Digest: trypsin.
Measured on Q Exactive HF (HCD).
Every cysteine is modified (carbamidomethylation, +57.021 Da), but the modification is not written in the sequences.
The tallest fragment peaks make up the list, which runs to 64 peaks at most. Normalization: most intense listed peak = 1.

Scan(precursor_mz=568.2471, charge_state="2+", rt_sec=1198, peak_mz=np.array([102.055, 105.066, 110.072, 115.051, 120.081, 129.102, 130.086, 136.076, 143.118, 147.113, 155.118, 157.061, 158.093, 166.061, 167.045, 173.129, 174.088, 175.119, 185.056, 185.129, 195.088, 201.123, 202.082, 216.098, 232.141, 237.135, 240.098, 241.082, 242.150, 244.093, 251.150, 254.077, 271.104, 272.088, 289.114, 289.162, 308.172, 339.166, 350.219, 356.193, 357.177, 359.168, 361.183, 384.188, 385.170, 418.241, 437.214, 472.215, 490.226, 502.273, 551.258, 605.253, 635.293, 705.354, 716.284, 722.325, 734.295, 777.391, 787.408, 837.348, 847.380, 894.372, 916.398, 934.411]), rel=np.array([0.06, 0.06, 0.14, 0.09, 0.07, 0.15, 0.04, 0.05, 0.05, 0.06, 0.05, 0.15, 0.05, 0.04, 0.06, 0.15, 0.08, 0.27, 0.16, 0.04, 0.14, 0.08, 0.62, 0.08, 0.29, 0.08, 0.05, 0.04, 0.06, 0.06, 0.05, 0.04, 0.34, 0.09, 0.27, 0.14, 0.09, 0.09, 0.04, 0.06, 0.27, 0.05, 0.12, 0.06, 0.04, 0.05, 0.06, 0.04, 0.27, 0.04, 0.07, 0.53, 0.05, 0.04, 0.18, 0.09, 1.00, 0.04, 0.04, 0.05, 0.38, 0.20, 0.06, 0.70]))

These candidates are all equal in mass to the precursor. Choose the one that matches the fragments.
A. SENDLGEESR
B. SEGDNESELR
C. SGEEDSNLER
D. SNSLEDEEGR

D - SNSLEDEEGR.

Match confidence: 99%
Labelled peaks:
y1+ 175.119
y2+ 232.141
y3+ 361.183
y4+ 490.226
y5+ 605.253
y6+ 734.295
y7+ 847.380
y8+ 934.411
b2+ 202.082
b3+ 289.114
y1-NH3+ 158.093
y4-H2O+ 472.215
y6-H2O+ 716.284
y8-H2O+ 916.398
b2-NH3+ 185.056
b3-H2O+ 271.104
b3-NH3+ 272.088
b4-H2O+ 384.188
b4-NH3+ 385.170
a2+ 174.088
int. SL-CO 173.129
int. SL 201.123
immonium E 102.055